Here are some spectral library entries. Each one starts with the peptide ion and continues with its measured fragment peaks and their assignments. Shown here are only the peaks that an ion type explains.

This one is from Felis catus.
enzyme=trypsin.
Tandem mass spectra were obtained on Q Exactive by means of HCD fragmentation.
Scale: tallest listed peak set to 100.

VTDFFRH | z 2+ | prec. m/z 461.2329
```
110.072	33 H immonium
120.081	50 F immonium
156.077	40 y1
173.129	95 a2
183.113	16 b2-H2O
189.087	8 int TD-CO
201.123	41 b2
217.082	15 int TD
295.148	3 y2-NH3
298.139	12 b3-H2O
303.661	16 y4++
312.178	13 y2
316.150	8 b3
361.172	14 y5++
402.693	3 y6-H2O++
411.697	28 y6++
451.246	7 int FFR
459.246	34 y3
566.274	10 int DFFR
606.315	68 y4
704.315	11 y5-NH3
721.342	100 y5
822.389	73 y6
```
ID confidence: near certain

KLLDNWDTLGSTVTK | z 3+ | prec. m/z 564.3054
```
129.102	71 y1-H2O
130.086	7 y1-NH3
147.113	14 y1
159.092	41 W immonium
230.150	6 y2-H2O
248.161	26 y2
347.230	7 y3
355.271	11 b3
448.278	7 y4
470.298	8 b4
493.750	7 b8++
567.317	11 b5-NH3
574.323	6 y6-H2O
584.342	8 b5
592.330	100 y6
705.413	24 y7
770.422	6 b6
806.464	20 y8
885.450	14 b7
903.487	6 y9-H2O
921.495	8 y9
968.484	11 b8-H2O
986.498	16 b8
```
ID confidence: near certain